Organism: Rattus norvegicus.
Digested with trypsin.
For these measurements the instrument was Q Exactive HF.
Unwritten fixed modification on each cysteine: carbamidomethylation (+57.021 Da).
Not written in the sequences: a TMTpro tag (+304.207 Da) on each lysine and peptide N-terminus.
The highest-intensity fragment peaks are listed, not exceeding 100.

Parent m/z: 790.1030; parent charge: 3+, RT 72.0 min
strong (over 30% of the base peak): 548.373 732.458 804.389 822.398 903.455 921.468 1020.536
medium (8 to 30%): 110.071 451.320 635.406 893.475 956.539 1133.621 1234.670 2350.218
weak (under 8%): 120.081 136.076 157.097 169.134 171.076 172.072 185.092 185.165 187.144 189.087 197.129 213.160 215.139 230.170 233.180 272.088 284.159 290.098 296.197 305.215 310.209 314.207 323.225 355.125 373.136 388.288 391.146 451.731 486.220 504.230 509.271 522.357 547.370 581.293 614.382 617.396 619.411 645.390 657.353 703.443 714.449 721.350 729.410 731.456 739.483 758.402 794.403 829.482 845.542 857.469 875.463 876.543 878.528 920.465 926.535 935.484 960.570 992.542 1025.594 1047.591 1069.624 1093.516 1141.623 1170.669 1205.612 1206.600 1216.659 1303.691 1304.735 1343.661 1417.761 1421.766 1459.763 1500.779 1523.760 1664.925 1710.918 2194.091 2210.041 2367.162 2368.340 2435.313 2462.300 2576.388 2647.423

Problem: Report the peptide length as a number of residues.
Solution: Residues: 17.

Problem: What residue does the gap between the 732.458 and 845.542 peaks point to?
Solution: A difference of 113.084 is observed; it matches leucine or isoleucine (L/I), residue mass 113.084.

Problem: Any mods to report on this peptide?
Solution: Yes. Modification(s): oxidation on M1.

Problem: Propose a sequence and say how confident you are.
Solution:
1. M[+15.9949]GPDTVVITSSDLPSPK (0.99)

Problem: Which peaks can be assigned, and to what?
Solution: 451.320 [y1 +K], 548.373 [y2 +P], 635.406 [y3 +S], 732.458 [y4 +P], 845.542 [y5 +L], 960.570 [y6 +D], 509.271 [b2 +M[+15.9949]G], 721.350 [b4 +PD], 822.398 [b5 +T], 921.468 [b6 +V], 1020.536 [b7 +V], 1133.621 [b8 +I], 1234.670 [b9 +T], 1523.760 [b12 +SSD], 617.396 [y3-H2O], 714.449 [y4-H2O], 657.353 [b4-CH4SO], 758.402 [b5-CH4SO], 804.389 [b5-H2O], 857.469 [b6-CH4SO], 903.455 [b6-H2O], 956.539 [b7-CH4SO], 1069.624 [b8-CH4SO], 1170.669 [b9-CH4SO], 1216.659 [b9-H2O], 1303.691 [b10-H2O], 1459.763 [b12-CH4SO], 794.403 [a5], 893.475 [a6], 992.542 [a7], 157.097 [internal PS-CO], 171.076 [internal TS-H2O], 185.092 [internal PS], 185.165 [internal VI-CO], 187.144 [internal IT-CO], 189.087 [internal TS], 197.129 [internal IT-H2O], 213.160 [internal VI], 215.139 [internal IT], 272.088 [internal SSD-H2O], 290.098 [internal SSD], 296.197 [internal VIT-H2O], 314.207 [internal VIT], 391.146 [internal TSSD], 305.215 [whole tag]

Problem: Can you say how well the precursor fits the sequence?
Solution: Using the theoretical m/z of 790.1024, one obtains an error of +0.8 ppm.

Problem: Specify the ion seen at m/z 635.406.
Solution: Ion: y3. m/z: 635.406. Corresponds to the last 3 residues (SPK), charge 1+.